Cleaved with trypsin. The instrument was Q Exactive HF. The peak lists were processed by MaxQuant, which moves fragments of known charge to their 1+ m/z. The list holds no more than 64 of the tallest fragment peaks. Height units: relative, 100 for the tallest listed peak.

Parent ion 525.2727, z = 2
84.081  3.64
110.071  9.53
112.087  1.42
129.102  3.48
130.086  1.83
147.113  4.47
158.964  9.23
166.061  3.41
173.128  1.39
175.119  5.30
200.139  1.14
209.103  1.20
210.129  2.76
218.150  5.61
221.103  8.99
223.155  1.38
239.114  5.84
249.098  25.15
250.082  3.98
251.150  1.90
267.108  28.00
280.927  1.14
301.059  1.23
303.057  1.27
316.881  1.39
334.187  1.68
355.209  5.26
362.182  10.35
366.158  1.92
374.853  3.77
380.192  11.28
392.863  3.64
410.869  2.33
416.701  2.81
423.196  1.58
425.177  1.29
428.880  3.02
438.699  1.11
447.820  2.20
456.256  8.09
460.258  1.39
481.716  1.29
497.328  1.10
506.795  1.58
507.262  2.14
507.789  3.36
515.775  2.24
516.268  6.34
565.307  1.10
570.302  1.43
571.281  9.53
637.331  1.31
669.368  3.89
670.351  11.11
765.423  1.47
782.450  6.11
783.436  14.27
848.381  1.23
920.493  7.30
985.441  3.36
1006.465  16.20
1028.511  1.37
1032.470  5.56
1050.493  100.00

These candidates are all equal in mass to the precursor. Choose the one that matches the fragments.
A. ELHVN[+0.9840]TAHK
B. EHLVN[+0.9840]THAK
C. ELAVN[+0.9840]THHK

Option B: EHLVN[+0.9840]THAK. The b and y ion matches total 7 for A, 11 for B and 2 for C.

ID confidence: 98%
Assignments:
84.081	K-NH3 immonium
110.071	H immonium
129.102	y1-H2O
130.086	y1-NH3
147.113	y1
200.139	y2-H2O
209.103	internal-HA
218.150	y2
223.155	internal-HL-CO
239.114	a2
249.098	b2-H2O
251.150	internal-HL
267.108	b2
355.209	y3
362.182	b3-H2O
380.192	b3
416.701	b7²⁺
425.177	internal-N[+0.9840]THA
456.256	y4
516.268	prec-H2O²⁺
571.281	y5
670.351	y6
765.423	y7-H2O
783.436	y7
920.493	y8